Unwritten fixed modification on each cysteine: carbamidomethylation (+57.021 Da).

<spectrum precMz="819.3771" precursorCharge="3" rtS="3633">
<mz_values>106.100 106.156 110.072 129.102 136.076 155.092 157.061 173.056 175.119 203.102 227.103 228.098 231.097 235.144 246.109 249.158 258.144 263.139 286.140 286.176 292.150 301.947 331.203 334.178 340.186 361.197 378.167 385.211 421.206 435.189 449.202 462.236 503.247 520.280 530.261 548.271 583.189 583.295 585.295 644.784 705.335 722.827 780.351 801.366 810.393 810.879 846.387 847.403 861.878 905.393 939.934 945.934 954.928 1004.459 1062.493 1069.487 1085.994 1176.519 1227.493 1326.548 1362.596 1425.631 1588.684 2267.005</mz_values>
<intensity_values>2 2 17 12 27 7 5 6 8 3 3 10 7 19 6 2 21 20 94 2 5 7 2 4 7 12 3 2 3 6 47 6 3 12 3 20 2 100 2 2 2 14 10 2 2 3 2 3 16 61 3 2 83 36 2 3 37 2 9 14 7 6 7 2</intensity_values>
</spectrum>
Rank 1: N(deam)GIYVVSYDRPGYGESDPHSSR - near certain, 98%
Chemical formula: C106H154N30O38
Monoisotopic mass: 2455.1040 Da
Precursor mass error: +2.2 ppm
Matched intensity: 78%
Bond coverage: 11 of 21
Neutral mass: 2455.109 Da
Fragment matches: y5 = 583.295, b3 = 286.140, y17++ = 954.928, y16++ = 905.393, b4 = 449.202, y19++ = 1085.994, y18++ = 1004.459, Y immonium = 136.076, a3 = 258.144, b5 = 548.271, int. YV = 263.139, int. YV-CO = 235.144, H immonium = 110.072, y15++ = 861.878, y13++ = 722.827, a5 = 520.280, y14++ = 780.351, y1 = 175.119, b2 = 173.056, y5++ = 292.150, int. GIY = 334.178, a4 = 421.206, b5-H2O = 530.261, y12++ = 644.784, int. VVS = 286.176

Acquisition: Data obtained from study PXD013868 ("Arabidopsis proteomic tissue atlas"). The sample analysed here came from Arabidopsis thaliana. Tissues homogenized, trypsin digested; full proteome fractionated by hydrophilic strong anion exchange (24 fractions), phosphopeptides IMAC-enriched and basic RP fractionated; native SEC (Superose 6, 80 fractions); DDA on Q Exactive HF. The sample: strain: Columbia-0; genotype: wild type. Protease: trypsin. Fragmentation by HCD; spectra measured on Q Exactive HF.